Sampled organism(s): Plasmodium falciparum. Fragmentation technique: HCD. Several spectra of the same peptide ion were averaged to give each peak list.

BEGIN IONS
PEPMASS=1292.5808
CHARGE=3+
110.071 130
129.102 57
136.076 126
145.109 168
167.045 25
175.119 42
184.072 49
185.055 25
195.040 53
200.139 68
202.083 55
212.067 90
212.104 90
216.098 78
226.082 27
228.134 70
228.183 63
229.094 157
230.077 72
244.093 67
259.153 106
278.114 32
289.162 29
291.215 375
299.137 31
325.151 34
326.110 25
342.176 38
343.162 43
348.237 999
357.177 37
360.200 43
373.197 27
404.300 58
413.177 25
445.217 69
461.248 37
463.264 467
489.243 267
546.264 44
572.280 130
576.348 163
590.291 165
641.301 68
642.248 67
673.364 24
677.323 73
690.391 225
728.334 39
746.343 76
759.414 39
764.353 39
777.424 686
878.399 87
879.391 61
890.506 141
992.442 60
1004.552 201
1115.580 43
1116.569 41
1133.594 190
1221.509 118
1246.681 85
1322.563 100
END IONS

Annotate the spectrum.
291.215 y1, 348.237 y2, 463.264 y3, 576.348 y4, 690.391 y5, 777.424 y6, 890.506 y7, 1004.552 y8, 1133.594 y9, 1246.681 y10, 259.153 b1, 360.200 b2, 489.243 b3, 590.291 b4, 677.323 b5, 764.353 b6, 878.399 b7, 992.442 b8, 1221.509 b10, 1322.563 b11, 673.364 y5-NH3, 759.414 y6-H2O, 1115.580 y9-H2O, 1116.569 y9-NH3, 572.280 b4-H2O, 746.343 b6-H2O, 461.248 a3, 184.072 SN-H2O internal, 200.139 NI-CO internal, 202.083 SN internal, 216.098 EN-CO internal, 226.082 EN-H2O internal, 228.134 NI internal, 229.094 NN internal, 230.077 ND internal, 244.093 EN internal, 278.114 YN internal, 299.137 PSN internal, 342.176 NNI internal, 343.162 NID internal, 357.177 NIE internal, 413.177 PSNN internal, 642.248 PSNNND internal, 136.076 imm(Y), 145.109 cleaved tag, 879.391 b7 iso1

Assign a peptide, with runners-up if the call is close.
(+144.10)-NTETSSNNNDTPSNNNDTSSYNNIENISNIDGK(+144.10)
How sure: 0.99

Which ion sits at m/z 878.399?
That's b7 at m/z 878.399, in other words the first 7 residues (NTETSSN), charge 1+.

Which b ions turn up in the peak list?
b1, b2, b3, b4, b5, b6, b7, b8, b10 and b11.

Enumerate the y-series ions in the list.
y1, y2, y3, y4, y5, y6, y7, y8, y9 and y10.